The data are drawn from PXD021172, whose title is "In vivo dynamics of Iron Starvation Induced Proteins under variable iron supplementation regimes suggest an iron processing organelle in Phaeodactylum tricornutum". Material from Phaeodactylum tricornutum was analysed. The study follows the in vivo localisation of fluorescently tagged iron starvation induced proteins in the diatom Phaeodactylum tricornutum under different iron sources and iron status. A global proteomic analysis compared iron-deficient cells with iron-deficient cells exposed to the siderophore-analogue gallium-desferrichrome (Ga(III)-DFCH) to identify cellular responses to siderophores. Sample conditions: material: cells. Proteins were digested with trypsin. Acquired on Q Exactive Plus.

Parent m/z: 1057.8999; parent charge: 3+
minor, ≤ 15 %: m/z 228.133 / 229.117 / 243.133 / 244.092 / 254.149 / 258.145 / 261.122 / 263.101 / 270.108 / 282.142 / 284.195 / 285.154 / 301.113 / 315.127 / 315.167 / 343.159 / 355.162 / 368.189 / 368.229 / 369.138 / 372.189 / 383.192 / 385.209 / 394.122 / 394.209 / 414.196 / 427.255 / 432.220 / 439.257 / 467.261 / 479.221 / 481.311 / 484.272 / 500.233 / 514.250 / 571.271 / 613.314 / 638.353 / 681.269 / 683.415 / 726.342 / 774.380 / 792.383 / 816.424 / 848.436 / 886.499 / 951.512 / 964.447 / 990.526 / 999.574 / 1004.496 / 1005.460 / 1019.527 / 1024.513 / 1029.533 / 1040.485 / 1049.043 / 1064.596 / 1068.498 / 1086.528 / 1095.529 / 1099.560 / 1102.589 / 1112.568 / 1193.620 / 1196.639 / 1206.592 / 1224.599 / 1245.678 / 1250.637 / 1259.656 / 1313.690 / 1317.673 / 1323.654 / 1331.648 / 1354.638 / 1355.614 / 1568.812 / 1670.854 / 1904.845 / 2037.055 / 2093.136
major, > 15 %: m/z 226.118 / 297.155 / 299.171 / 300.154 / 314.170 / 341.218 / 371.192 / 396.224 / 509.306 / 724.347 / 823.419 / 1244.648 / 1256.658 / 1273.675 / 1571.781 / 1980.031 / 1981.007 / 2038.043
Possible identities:
#1 (+57.02)-AIEIEAPQAVLPNSIFEVEIKVPYDTTK: 0.25
#2 AIEIE(+57.02)APQAVLPNSIFEVEIKVPYDTTK: 0.10
The site of the modification is ambiguous.
Precursor neutral mass: 3170.678 Da
Ion assignments, assuming the first: {"internal-AVL": 284.195, "internal-APQ": 297.155, "internal-QAV": 299.171, "internal-IEA": 314.170, "internal-NSI": 315.167, "internal-APQA": 368.189, "b3": 371.192, "internal-PQAV": 396.224, "y8-18(2+)": 467.261, "b4": 484.272, "internal-PQAVL": 509.306, "b5": 613.314, "y11-17(2+)": 638.353, "y6": 724.347, "y7": 823.419, "y8": 951.512, "y17(2+)": 990.526, "y9": 1064.596, "y10": 1193.620, "y22(2+)": 1244.648, "y13": 1568.812, "y17": 1980.031, "y18": 2093.136}